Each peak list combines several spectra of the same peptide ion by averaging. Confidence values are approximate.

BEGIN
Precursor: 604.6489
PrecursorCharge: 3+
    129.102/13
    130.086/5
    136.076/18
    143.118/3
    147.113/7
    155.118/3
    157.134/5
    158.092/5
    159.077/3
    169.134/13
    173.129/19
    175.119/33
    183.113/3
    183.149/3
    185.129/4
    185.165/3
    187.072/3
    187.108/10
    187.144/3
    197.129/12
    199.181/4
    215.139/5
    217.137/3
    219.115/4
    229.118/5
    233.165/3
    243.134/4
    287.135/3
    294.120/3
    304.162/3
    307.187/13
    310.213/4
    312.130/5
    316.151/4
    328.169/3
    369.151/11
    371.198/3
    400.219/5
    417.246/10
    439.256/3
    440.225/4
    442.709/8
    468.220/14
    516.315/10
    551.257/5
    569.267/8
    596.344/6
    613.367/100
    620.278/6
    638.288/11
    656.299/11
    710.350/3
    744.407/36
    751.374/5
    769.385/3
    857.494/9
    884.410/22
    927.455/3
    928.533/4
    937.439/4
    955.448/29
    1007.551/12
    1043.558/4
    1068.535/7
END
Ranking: {"SSHGVTSIDAIMPVLER": "99%"}
Modified residues: none | Monoisotopic mass: 1810.9247 Da | Share of listed intensity explained: 78% | Protein's organism: Escherichia coli
Assignments: 157.13 -> AI-28 internal, 158.09 -> y1-17, 159.08 -> DA-28 internal, 169.13 -> PV-28 internal, 175.12 -> y1, 185.13 -> AI internal, 187.07 -> DA internal, 197.13 -> PV internal, 215.14 -> LE-28 internal, 229.12 -> ID internal, 243.13 -> LE internal, 287.14 -> y2-17, 294.12 -> b3-18, 304.16 -> y2, 307.19 -> y5^2, 310.21 -> PVL internal, 312.13 -> b3, 316.15 -> SID internal, 328.17 -> MPV internal, 369.15 -> b4, 400.22 -> y3-17, 417.25 -> y3, 439.26 -> PVLE internal, 440.23 -> a5, 442.71 -> b9^2, 468.22 -> b5, 516.32 -> y4, 551.26 -> b6-18, 569.27 -> b6, 596.34 -> y5-17, 613.37 -> y5, 638.29 -> b7-18, 656.30 -> b7, 744.41 -> y6, 751.37 -> b8-18, 769.39 -> b8, 857.49 -> y7, 884.41 -> b9, 927.46 -> a10, 928.53 -> y8, 937.44 -> b10-18, 955.45 -> b10, 1043.56 -> y9, 1068.54 -> b11

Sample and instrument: Derived from Escherichia coli. Fragmentation mode: HCD.